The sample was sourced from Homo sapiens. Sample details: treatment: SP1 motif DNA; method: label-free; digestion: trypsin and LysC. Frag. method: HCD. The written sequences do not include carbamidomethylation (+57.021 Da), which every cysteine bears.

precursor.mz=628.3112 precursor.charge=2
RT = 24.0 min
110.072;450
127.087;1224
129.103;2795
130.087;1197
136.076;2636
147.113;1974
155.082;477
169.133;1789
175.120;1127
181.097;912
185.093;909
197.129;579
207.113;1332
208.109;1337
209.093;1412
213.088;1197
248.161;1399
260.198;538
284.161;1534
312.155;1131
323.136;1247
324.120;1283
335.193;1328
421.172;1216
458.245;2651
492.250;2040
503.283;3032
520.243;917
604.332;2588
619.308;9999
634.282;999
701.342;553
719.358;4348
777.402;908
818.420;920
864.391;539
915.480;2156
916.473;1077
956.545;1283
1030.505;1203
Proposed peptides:
1) QPDPVDTPASTK - 99%
Molecular formula: C53H86N14O21; Monoisotopic mass: 1254.6092 Da; Protein's organism: Homo sapiens
Explained peaks: p-H2O(2+) 619.308, y7 719.358, y5 503.283, y1-H2O 129.103, y9(2+) 458.245, y6 604.332, y9 915.480, y1 147.113, internal PV-CO 169.133, b2-NH3 209.093, y2 248.161, b2-H2O 208.109, y3 335.193, b3-NH3 324.120, b3-H2O 323.136, b4-NH3 421.172, y10 1030.505, y1-NH3 130.087, internal PD 213.088, internal DPV 312.155, b6-H2O 634.282, y8 818.420, b5-NH3 520.243, internal PD-CO 185.093, internal PV 197.129, y7-H2O 701.342